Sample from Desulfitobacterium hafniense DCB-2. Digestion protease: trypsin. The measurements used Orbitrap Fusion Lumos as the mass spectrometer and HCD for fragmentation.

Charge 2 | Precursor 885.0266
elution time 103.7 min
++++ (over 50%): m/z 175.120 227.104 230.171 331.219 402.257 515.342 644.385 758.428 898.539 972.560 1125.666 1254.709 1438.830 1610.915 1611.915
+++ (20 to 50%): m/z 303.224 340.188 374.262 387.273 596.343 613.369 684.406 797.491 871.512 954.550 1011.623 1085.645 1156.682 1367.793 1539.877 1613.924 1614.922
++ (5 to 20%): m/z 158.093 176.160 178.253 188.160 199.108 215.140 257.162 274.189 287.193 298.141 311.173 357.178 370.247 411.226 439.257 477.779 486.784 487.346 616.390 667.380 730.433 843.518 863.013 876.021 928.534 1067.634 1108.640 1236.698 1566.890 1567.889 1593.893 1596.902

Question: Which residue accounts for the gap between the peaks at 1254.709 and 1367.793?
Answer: Taking the difference yields 113.084, in agreement with leucine or isoleucine (L/I), residue mass 113.084.

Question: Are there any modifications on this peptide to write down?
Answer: Yes, record a TMT 6/10/11-plex tag on the N-terminus.

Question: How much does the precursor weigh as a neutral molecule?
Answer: First m/z − 1.00728, then × 2: 1768.039 Da.

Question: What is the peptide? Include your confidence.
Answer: (tmt)-TALENITLAPEIVR
Reliability: 0.99

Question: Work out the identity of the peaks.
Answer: {"b5": 758.43, "tag ion": 230.17, "b2": 402.26, "y10": 1125.67, "y1": 175.12, "b4": 644.39, "b1": 331.22, "b7": 972.56, "y11": 1254.71, "y8": 898.54, "internal PE": 227.10, "y13": 1438.83, "b3": 515.34, "b6": 871.51, "y12": 1367.79, "y5": 613.37, "internal PEI": 340.19, "b9": 1156.68, "y3": 387.27, "b7-H2O": 954.55, "a1": 303.22, "y6": 684.41, "y5-NH3": 596.34, "y9": 1011.62, "b8": 1085.65, "a2": 374.26, "y7": 797.49, "a3": 487.35, "b8-H2O": 1067.63, "a6": 843.52, "a5": 730.43, "internal APE": 298.14, "y10-NH3": 1108.64, "y2-NH3": 257.16, "a4": 616.39, "internal PEIV": 439.26, "y2": 274.19, "y6-NH3": 667.38, "internal PE-CO": 199.11, "prec-H2O++": 876.02, "b10-NH3": 1236.70, "y3-NH3": 370.25, "internal LEN": 357.18, "y1-NH3": 158.09, "internal LAPE": 411.23, "internal IT": 215.14}

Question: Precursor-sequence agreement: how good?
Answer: The error is +5.0 ppm relative to the theoretical m/z of 885.0221.

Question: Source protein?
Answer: ABC transporter related (Dhaf_4750, B8FYZ3), residues 92 to 105.